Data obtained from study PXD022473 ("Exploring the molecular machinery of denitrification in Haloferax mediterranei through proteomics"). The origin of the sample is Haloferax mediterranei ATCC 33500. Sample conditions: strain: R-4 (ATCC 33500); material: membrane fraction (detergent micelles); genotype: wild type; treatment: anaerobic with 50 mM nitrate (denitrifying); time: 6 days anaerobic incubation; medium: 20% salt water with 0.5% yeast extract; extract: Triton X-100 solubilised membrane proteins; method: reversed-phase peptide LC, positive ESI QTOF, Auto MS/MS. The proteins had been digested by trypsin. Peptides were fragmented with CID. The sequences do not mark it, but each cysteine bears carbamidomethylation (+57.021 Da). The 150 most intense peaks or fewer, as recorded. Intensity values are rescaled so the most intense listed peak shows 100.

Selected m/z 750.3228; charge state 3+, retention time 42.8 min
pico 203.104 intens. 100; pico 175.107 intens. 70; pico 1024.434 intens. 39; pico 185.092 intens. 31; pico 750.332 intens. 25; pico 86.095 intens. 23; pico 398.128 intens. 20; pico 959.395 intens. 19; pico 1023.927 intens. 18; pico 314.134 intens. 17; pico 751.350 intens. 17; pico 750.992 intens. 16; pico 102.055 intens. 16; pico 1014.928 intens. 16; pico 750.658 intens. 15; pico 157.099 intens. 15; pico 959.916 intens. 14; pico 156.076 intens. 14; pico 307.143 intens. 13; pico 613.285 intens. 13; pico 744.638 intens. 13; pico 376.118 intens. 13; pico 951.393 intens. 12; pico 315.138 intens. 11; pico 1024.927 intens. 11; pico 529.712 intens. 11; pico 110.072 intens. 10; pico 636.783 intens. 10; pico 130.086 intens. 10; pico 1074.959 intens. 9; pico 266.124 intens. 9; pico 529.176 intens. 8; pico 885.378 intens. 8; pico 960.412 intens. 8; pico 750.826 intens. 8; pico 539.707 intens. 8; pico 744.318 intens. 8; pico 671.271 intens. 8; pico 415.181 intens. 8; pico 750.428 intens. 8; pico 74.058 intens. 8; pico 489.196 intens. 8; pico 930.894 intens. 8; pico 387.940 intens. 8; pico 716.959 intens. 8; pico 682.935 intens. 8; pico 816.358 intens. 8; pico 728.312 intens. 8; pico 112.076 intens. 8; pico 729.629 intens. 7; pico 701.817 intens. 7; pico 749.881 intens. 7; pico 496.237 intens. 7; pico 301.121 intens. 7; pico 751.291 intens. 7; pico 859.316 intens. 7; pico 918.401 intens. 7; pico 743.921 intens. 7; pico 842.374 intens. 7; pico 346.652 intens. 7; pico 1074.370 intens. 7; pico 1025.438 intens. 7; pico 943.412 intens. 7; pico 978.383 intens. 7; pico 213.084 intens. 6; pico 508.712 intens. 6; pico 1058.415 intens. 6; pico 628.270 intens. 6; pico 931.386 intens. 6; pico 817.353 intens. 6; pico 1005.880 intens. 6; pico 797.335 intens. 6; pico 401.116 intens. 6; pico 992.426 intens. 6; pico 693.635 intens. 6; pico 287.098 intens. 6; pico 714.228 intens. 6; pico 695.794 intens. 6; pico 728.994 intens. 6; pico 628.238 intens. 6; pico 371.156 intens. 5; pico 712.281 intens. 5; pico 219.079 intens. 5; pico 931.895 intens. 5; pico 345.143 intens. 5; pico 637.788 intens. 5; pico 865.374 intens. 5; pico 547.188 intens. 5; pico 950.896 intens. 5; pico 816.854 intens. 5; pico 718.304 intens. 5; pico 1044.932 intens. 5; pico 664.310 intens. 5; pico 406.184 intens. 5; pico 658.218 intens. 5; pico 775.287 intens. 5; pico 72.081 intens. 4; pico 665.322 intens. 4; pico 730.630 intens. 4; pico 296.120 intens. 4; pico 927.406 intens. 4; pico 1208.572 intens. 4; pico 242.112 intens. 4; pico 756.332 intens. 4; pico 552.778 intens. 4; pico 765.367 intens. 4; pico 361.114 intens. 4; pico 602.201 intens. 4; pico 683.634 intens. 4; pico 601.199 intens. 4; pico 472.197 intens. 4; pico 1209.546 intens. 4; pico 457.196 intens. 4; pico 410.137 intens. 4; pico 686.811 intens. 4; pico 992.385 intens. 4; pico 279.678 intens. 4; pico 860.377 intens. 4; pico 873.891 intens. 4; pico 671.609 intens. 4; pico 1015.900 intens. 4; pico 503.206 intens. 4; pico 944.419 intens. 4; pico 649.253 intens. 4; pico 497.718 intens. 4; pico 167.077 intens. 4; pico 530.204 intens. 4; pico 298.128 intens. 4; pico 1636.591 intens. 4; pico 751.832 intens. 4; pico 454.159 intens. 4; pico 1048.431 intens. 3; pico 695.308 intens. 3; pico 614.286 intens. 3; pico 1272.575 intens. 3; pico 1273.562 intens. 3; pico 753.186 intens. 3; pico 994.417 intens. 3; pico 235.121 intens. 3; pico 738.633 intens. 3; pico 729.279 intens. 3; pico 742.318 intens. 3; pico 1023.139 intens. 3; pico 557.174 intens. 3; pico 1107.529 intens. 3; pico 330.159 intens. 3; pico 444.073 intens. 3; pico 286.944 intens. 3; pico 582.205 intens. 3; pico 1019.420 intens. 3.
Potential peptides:
#1 TTEGNDMEVTLDNTDGM[Oxidation]RPH 99%
PTMs: oxidation on M17; Molecular formula: C88H141N27O38S2; Calculated monoisotopic mass: 2247.9372 Da; Share of listed intensity explained: 48%; Cleavages seen: 12 of 19; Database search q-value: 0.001; From protein: Membrane protein (aniA, I3R6M2); Peptide ends: one end was not made by the enzyme; Residues whose order the peaks leave open: M7-V9, T10-L11, G16-P19
Peak annotations: 156.076: y1 | 613.285: y5 | 307.143: y5^2+ | 728.312: y6 | 415.181: y7^2+ | 943.412: y8 | 472.197: y8^2+ | 1058.415: y9 | 529.712: y9^2+ | 1272.575: y11 | 636.783: y11^2+ | 816.358: y14^2+ | 930.894: y16^2+ | 959.395: y17^2+ | 1023.927: y18^2+ | 203.104: b2 | 503.206: b5 | 664.310: y6-CH4SO | 406.184: y7-H2O^2+ | 497.718: y9-CH4SO^2+ | 628.270: y11-NH3^2+ | 742.318: y13-NH3^2+ | 865.374: y15-NH3^2+ | 927.406: y17-CH4SO^2+ | 950.896: y17-NH3^2+ | 1014.928: y18-H2O^2+ | 185.092: b2-H2O | 314.134: b3-H2O | 371.156: b4-H2O | 601.199: b6-NH3 | 175.107: a2 | 744.318: parent-H2O^3+ | 744.638: parent-NH3^3+ | 287.098: internal GND | 361.114: internal NDM | 376.118: internal DME | 72.081: Imm-V | 86.095: Imm-L/I | 102.055: Imm-E | 110.072: Imm-H | 614.286: y5 iso1 | 816.854: y14^2+ iso1 | 817.353: y14^2+ iso2 | 944.419: y8 iso1 | 1024.434: y18^2+ iso1 | 1024.927: y18^2+ iso2 | 1025.438: y18^2+ iso3